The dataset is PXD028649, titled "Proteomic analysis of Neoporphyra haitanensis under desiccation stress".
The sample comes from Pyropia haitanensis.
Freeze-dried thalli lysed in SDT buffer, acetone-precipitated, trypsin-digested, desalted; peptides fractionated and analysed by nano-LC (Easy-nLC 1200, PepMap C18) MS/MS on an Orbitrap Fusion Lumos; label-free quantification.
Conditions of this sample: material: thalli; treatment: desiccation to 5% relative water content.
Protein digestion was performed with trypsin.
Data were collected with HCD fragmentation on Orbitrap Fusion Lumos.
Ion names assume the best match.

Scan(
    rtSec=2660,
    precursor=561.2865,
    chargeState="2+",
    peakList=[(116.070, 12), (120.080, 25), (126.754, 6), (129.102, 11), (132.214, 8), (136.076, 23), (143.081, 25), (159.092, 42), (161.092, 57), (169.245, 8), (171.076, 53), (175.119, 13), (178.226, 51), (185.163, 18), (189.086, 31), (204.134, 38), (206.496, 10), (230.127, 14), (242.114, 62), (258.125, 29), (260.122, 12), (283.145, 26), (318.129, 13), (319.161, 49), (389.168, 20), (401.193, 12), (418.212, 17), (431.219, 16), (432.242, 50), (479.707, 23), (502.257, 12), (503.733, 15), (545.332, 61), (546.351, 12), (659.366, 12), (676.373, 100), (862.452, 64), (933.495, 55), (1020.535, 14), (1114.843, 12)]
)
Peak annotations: 129.102 is y1-H2O, 159.092 is imm W, 161.092 is a2, 171.076 is b2-H2O, 189.086 is b2, 204.134 is y2, 230.127 is internal AW-CO, 242.114 is b3-H2O, 258.125 is internal AW, 260.122 is b3, 318.129 is internal WM, 319.161 is y3, 389.168 is internal AWM, 432.242 is y4, 502.257 is y9-NH3++, 545.332 is y5, 676.373 is y6, 862.452 is y7, 933.495 is y8, 1020.535 is y9
Top hit: TSAWMLIDGK
How sure: almost certain
PTMs: none
Monoisotopic mass: 1120.5587 Da
Intensity explained: 70%
Cleavages seen: 8 of 9
Precursor neutral mass: 1120.558 Da